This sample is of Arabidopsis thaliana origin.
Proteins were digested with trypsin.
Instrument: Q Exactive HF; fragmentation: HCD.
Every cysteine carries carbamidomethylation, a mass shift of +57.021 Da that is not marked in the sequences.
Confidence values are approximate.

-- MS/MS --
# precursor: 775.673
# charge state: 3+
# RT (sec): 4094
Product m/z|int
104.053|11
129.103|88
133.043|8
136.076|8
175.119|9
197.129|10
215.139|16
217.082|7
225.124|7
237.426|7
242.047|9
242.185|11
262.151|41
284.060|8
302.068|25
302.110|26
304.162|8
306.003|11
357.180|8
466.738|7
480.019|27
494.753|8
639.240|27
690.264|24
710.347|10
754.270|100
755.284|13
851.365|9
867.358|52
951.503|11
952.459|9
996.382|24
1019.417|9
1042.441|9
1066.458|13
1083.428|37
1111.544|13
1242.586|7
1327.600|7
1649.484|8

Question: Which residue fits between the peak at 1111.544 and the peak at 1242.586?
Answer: They sit 131.042 apart, and that matches methionine (M) (residue mass 131.040).

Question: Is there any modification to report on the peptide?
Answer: Yes, modified as follows: oxidation on M16.

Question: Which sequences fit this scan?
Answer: KLPPISADECMSEIDM[Oxidation]DDSR
Confidence: confident, 99%

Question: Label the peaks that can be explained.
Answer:
175.119: y1
262.151: y2
639.240: y5
754.270: y6
867.358: y7
996.382: y8
1083.428: y9
242.185: b2
951.503: b9
1111.544: b10
1242.586: b11
690.264: y6-CH4SO
217.082: int SE
104.053: Imm-M
133.043: Imm-C(cam)

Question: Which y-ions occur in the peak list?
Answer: y1, y2, y5, y6, y7, y8 and y9.

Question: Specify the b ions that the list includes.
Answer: b2, b9, b10 and b11.

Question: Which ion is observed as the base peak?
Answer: Peak m/z 754.270 -> y6: the last 6 residues (DMDDSR), charge 1+.

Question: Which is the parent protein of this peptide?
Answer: U1-type domain-containing protein (C24_LOCUS3623, A0A5S9WJE2), residues 343 to 362 (not unique: other genes encoding it, 2).